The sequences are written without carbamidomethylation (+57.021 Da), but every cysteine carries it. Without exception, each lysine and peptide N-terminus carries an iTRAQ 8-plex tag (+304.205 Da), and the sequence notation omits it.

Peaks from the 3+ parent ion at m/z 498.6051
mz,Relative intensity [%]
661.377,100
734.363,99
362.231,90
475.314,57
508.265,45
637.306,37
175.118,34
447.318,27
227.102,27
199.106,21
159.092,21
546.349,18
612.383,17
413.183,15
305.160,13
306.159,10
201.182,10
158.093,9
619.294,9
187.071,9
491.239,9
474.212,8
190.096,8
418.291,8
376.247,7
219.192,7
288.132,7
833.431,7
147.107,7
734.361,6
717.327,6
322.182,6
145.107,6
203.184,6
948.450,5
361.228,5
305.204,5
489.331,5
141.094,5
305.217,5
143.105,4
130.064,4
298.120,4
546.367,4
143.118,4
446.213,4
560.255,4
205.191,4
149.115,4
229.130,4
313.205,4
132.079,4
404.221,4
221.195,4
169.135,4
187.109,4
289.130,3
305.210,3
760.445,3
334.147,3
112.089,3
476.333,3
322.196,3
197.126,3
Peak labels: 175.12 (y1) | 322.18 (y2) | 508.27 (y3) | 637.31 (y4) | 734.36 (y5) | 833.43 (y6) | 948.45 (y7) | 362.23 (b1) | 475.31 (b2) | 546.35 (b3) | 661.38 (b4) | 760.45 (b5) | 158.09 (y1-NH3) | 305.16 (y2-NH3) | 491.24 (y3-NH3) | 619.29 (y4-H2O) | 717.33 (y5-NH3) | 447.32 (a2) | 187.07 (int(AD)) | 197.13 (int(VP)) | 199.11 (int(PE-CO)) | 227.10 (int(PE)) | 159.09 (immonium W) | 305.21 (tag ion)
Best hit: GIADVPEWFR (confidence 99%)
Mods: only the fixed ones
Calculated mass: 1492.7981 Da
Error: -3.1 ppm
Matched intensity: 75%
Cleavages seen: 9 of 9
From protein: Acetoacetyl-CoA synthetase (Aacs, Q9D2R0)
Protein positions: 86-95
Neutral mass: 1492.793 Da

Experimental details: Source species: Mus musculus. Conditions of this sample: material: cultured fibroblast cells; time: 24 h treatment; medium: DMEM with 10% fetal bovine serum; mixed in run: normal NIH-3T3 and Ras-transformed NIH-3T3 cells treated with vehicle (DMSO), geldanamycin, PU-H71 or pochoxime A. Enzymatic digestion was performed using trypsin. For these measurements the instrument was TripleTOF 5600.